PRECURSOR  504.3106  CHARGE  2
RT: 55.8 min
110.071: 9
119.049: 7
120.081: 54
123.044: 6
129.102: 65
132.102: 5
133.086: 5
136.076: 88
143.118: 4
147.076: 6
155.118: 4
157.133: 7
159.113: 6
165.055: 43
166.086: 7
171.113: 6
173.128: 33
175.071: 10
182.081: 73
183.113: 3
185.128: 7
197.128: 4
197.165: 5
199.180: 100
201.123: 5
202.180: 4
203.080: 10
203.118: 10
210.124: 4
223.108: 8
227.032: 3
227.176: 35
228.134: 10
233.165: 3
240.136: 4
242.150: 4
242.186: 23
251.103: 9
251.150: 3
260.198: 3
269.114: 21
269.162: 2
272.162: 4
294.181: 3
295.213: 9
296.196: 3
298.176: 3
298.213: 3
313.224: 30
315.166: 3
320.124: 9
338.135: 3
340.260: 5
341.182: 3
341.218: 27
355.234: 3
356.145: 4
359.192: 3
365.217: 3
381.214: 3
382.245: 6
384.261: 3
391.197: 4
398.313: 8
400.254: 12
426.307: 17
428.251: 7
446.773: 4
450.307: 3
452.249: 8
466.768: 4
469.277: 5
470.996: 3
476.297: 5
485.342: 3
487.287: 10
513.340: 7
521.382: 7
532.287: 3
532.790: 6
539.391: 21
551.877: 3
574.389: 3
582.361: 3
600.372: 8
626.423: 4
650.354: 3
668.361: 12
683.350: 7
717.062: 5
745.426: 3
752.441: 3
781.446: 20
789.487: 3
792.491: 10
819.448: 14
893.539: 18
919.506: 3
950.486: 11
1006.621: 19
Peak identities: {"y1 +Y": 182.081, "y2 +S": 269.114, "y3 +S": 356.145, "y6 +KAI": 668.361, "y7 +L": 781.446, "b2 +LI": 227.176, "b3 +L": 340.260, "b5 +KA": 539.391, "y2-H2O": 251.103, "y3-H2O": 338.135, "y6-H2O": 650.354, "b5-H2O": 521.382, "a2": 199.180, "int. AIS": 272.162, "int. LKA": 313.224, "int. AISS": 359.192, "int. KAIS": 400.254, "int. ILKA": 426.307, "imm(Y)": 136.076}
Candidate sequences:
1. LILKAISSY (confidence 90%)
2. LKALLLSSY (confidence 5%)
The fragments do not clearly separate these candidates.
Formula: C48H82N10O13 | Precursor error: +0.4 ppm | Source protein: Core histone macro-H2A.1 (MACROH2A1, O75367) | Residues whose order the peaks leave open: K4-A5

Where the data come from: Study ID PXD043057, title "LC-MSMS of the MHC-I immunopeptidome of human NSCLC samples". Organism(s): Homo sapiens. Sample details: material: lung tumor tissue; clinical group: non-small cell lung carcinoma; extract: MHC class I immunoprecipitation (W6/32), eluted peptides. No protease was added before measurement. Spectra from orbitrap.